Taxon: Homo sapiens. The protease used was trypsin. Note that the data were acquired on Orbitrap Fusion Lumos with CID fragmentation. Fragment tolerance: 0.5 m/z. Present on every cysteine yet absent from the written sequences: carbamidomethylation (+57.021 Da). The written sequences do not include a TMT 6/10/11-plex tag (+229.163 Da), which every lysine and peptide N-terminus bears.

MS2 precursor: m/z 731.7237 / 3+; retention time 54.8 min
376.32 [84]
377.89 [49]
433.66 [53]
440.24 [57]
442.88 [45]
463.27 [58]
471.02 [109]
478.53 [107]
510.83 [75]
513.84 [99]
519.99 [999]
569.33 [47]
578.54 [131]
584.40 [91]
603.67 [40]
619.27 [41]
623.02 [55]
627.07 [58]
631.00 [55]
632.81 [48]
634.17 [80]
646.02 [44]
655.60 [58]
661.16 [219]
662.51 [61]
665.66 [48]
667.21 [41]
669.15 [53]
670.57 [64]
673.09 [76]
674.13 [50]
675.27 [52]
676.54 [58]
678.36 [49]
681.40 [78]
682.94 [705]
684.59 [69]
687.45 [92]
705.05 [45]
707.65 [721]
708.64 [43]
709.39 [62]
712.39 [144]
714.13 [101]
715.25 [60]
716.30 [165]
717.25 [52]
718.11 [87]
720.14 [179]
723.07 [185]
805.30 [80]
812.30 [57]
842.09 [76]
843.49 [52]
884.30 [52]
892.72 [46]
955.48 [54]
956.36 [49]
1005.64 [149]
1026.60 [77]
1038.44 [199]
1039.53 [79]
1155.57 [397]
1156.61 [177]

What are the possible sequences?
- GSALGTPAAAEPVT[Phospho]PTSK 0.95

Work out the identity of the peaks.
m/z 376.32: y1
m/z 463.27: y2
m/z 471.02: y6++ or y7-H3PO4++
m/z 478.53: b9++
m/z 513.84: b10++
m/z 519.99: y7++
m/z 578.54: b11++
m/z 584.40: y8++
m/z 716.30: b6
m/z 717.25: b6 iso1
m/z 718.11: b14-H3PO4++
m/z 843.49: y6-H3PO4
m/z 955.48: b9
m/z 1026.60: b10
m/z 1038.44: y7
m/z 1039.53: y7 iso1
m/z 1155.57: b11
m/z 1156.61: b11 iso1

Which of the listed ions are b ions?
b6, b9, b10 and b11.